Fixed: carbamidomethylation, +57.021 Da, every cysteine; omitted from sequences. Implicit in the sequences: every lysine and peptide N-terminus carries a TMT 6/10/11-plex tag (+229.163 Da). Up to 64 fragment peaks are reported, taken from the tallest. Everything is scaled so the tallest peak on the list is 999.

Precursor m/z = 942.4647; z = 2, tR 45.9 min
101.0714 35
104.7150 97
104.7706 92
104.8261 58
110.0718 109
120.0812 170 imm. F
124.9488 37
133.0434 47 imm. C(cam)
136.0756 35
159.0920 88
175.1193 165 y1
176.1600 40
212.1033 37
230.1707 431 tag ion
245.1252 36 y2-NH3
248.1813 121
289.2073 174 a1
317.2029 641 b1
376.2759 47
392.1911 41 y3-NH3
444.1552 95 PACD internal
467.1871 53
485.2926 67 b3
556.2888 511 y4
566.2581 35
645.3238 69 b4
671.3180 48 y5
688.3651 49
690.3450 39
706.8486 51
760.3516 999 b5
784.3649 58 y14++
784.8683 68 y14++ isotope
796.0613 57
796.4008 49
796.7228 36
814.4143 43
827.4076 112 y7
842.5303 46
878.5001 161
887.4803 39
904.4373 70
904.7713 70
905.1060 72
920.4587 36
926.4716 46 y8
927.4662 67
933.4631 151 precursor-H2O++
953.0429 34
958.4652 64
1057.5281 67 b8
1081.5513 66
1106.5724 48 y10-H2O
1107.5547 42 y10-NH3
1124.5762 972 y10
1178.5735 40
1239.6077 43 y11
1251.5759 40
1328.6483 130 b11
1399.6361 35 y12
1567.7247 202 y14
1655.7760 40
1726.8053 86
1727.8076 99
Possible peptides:
1. SPACDPTVGVDFFSR (almost certain, 99%)
Elemental formula: C80[13C]4H127N20[15N]O26S | Theoretical neutral mass: 1882.9086 Da | Cleavages seen: 9 of 14 | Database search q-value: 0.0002 | Neutral mass: 1882.915 Da | Stretches of unproven order: P2-A3, P6-T7, G9-V10, F12-S14

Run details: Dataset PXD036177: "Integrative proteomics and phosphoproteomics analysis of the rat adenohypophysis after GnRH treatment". Species of origin: Rattus norvegicus. Sample conditions: material: adenohypophysis; multiplexed conditions: negative control and GnRH (gonadorelin) treated. The peptides come from proteins digested with trypsin. Mass spectrometer Q Exactive HF, fragmentation HCD.